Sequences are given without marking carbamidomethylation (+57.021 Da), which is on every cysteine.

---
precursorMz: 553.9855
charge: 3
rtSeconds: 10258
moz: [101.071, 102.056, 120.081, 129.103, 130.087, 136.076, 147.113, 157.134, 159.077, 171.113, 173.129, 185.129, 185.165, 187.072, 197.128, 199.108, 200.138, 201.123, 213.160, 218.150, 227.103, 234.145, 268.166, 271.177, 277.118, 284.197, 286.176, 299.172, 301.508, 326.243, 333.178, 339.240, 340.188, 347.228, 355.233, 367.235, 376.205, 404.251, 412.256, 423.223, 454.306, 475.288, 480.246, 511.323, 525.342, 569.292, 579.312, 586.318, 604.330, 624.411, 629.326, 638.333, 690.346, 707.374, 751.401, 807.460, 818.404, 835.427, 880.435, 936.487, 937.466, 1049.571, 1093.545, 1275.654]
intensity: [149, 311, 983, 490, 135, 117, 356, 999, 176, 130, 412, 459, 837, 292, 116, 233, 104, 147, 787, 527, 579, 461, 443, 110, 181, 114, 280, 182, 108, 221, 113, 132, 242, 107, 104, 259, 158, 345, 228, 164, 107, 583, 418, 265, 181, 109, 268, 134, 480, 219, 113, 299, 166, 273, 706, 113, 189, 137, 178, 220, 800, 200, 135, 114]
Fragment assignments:
ion	m/z
y1	147.113
y2	234.145
y3	347.228
y4	404.251
y5	475.288
y6	604.330
y7	751.401
y7^2	376.205
y8	880.435
y9	937.466
y11	1093.545
b2	213.160
b3	326.243
b7	624.411
y1-18	129.103
y1-17	130.087
y6-18	586.318
a2	185.165
internal GE-28	159.077
internal VA	171.113
internal IS-28	173.129
internal GE	187.072
internal IS	201.123
internal EF	277.118
internal IVA	284.197
internal VAAG	299.172
internal IVAA	355.233
immonium E	102.056
immonium F	120.081
Leading candidate: VLIVAAGVGEFEAGISK
Confidence in the match: probable, 90%
Next best: -
Modifications: none
Chemical formula: C76H126N18O23
Calculated monoisotopic mass: 1658.9243 Da
Mass error: +6.2 ppm
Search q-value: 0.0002
Measured neutral mass: 1658.935 Da
Residues whose order the peaks leave open: V1-L2, V4-A6

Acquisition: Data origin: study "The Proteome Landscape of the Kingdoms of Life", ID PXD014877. Enzyme: trypsin. Instrument: Q Exactive (fragmentation by HCD).